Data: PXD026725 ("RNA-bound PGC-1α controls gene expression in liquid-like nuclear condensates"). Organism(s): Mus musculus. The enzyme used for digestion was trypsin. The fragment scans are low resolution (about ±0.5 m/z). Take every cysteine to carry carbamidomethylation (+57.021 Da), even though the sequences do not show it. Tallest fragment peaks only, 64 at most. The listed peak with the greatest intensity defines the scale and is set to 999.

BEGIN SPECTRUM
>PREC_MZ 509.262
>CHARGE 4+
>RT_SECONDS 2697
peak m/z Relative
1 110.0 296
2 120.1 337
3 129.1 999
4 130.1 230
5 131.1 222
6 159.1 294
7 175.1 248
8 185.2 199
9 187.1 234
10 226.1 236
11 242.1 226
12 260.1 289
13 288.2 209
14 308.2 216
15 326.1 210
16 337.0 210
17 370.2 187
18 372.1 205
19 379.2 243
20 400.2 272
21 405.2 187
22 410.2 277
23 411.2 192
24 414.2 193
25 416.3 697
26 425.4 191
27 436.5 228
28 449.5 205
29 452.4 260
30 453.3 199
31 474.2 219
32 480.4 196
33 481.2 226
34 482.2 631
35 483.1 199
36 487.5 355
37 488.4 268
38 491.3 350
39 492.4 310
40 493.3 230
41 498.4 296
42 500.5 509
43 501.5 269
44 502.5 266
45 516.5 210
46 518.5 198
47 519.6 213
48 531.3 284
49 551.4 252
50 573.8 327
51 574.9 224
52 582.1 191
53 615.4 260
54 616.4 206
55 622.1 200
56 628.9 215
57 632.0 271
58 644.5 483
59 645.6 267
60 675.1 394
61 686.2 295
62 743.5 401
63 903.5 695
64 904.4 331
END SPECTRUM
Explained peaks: y(3) +LRK at 416.3; y(4) +D at 531.3; y(5) +L at 644.5; y(6) +V at 743.5; y(7) +C at 903.5; y(7)^2+ at 452.4; y(10)^2+ +GSV at 573.8; y(12)^2+ +SD at 675.1; b(4) at 400.2; b(7)^2+ +GAS at 308.2; b(8) +A at 686.2; y(1)-18 at 129.1; y(5) iso1 at 645.6; y(7) iso1 at 904.4
Peptide call: GDKVGASASDGSVCVLDLRK
Estimated confidence: 99%
Not ruled out: none close
Modified residues: only the fixed ones
Formula: C83H144N26O31S
Matched intensity: 32%
Bonds covered: 9 of 19
Observed mass: 2033.019 Da
Order not shown by the fragments: G1-V4, G5-S7, S9-D10, G11-V13, L18-K20